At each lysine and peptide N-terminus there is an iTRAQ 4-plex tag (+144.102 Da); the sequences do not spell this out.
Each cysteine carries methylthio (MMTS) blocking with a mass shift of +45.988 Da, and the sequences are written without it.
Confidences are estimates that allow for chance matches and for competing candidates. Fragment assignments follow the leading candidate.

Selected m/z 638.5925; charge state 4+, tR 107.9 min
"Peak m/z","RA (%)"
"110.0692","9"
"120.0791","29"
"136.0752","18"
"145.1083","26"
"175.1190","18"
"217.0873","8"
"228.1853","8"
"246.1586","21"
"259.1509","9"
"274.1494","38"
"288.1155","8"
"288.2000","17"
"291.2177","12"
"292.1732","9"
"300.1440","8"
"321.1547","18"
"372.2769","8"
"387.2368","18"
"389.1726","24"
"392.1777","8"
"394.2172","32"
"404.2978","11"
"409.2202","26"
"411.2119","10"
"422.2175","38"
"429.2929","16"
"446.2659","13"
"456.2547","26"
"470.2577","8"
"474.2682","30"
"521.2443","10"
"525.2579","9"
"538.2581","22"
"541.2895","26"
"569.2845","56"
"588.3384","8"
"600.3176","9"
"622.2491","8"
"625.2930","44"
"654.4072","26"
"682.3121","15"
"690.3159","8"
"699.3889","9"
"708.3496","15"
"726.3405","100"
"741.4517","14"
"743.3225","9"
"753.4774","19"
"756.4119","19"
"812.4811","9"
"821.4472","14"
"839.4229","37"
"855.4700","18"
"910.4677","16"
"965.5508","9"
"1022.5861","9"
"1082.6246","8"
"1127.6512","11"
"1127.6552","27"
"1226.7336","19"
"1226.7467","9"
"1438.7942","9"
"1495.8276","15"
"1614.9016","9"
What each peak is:
| m/z | ion |
|---|---|
| 120.0791 | imm(F) |
| 136.0752 | imm(Y) |
| 145.1083 | whole tag |
| 175.1190 | y1 |
| 246.1586 | a1 |
| 274.1494 | b1 |
| 321.1547 | y2-NH3 |
| 387.2368 | b2 |
| 409.2202 | y3 |
| 411.2119 | y7-H2O 2+ |
| 429.2929 | internal GVK |
| 456.2547 | b3-H2O |
| 474.2682 | b3 |
| 538.2581 | y4 |
| 600.3176 | internal PNGFAI |
| 625.2930 | y5 |
| 654.4072 | internal PQGVK |
| 699.3889 | b5 |
| 726.3405 | y6 |
| 753.4774 | internal PQGVKV |
| 839.4229 | y7 |
| 855.4700 | b7 |
| 910.4677 | y8 |
| 1127.6552 | b8 |
| 1226.7336 | b9 |
Suggested sequence: ELSPQGVKVPNGFAITSEAYR, probability 0.99
Molecular formula: C109[13C]6H183N29[15N]2O34
Calculated monoisotopic mass: 2550.3686 Da
Precursor error: -10.8 ppm
Explained intensity: 55%
Backbone bonds with an ion: 14 of 20
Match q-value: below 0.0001
Measured neutral mass: 2550.341 Da

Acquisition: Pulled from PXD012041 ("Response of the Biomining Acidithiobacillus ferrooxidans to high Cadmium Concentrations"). The sample comes from Acidithiobacillus ferrooxidans ATCC 53993. The sample: strain: ATCC 53993; material: cells; itraq mix: control (114), adapted to 100 mM CdSO4 (115), 60 min shock in 75 mM CdSO4 (116). The digestion used trypsin. Data were collected on TripleTOF 5600.